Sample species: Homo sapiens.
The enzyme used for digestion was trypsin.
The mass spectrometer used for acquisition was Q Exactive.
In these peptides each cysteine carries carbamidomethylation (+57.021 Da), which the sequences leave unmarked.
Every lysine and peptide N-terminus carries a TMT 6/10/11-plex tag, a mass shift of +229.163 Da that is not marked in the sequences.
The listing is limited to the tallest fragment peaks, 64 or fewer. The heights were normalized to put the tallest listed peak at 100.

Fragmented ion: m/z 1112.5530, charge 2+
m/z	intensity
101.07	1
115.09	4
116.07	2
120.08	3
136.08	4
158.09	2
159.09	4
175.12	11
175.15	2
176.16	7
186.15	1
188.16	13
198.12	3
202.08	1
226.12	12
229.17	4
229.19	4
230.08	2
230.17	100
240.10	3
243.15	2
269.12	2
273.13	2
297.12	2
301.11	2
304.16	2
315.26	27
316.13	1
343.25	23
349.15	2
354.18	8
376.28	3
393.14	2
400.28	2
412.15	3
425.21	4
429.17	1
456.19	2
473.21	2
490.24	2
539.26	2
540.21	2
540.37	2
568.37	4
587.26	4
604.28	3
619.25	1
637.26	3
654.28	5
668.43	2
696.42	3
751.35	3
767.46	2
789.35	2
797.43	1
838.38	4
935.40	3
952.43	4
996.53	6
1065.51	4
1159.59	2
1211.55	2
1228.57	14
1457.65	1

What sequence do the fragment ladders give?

The precursor ion at m/z 1112.5530 carries charge 2+, so its neutral mass is 2223.091 Da.

y series (read from the C-terminus; start 19.018, water plus a proton):
y1 175.12: +156.10 = R
y2 304.16: +129.04 = E
y3 490.24: +186.08 = W
y4 604.28: +114.04 = N
y5 751.35: +147.07 = F
y6 838.38: +87.03 = S
y7 952.43: +114.05 = N
y8 1065.51: +113.08 = L/I
y9 1228.57: +163.06 = Y
y11 1457.65: +229.08 = maybe D + N; order not shown
Subtract the last y ion from the whole peptide (MH+): 766.45 = unidentified residues

Stepping through the b ions from the N-terminus, beginning from a proton (1.007):
b1 343.25: +342.24 = L/I with the terminal +229.16
b3 568.37: +225.12 = maybe P + Q; order not shown
b4 696.42: +128.05 = Q
b5 767.46: +71.04 = A
b7 996.53: +229.07 = maybe D + N; order not shown
b8 1159.59: +163.06 = Y

So far the sequence reads L[gap 225.12]QA[gap 229.07]YLNSFNWER, with masses in place of the unread parts. Each L may be isoleucine.

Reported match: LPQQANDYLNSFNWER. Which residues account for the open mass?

- PQ: calculated 225.111, observed 225.12
- ND: calculated 229.070, observed 229.07
Peptide mass: 2223.091 Da (calculated).

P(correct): 99%
Peak assignments: 120.08 immonium F; 136.08 immonium Y; 159.09 immonium W; 175.12 y1+; 230.17 tag ion; 301.11 int AND; 304.16 y2+; 315.26 a1+; 343.25 b1+; 349.15 int NSF; 354.18 int PQQ; 393.14 int NDY; 425.21 int PQQA; 429.17 int QAND; 473.21 y3-NH3+; 490.24 y3+; 539.26 int PQQAN; 540.37 a3+; 568.37 b3+; 587.26 y4-NH3+; 604.28 y4+; 654.28 int PQQAND; 668.43 a4+; 696.42 b4+; 751.35 y5+; 767.46 b5+; 838.38 y6+; 935.40 y7-NH3+; 952.43 y7+; 996.53 b7+; 1065.51 y8+; 1159.59 b8+; 1211.55 y9-NH3+; 1228.57 y9+; 1457.65 y11+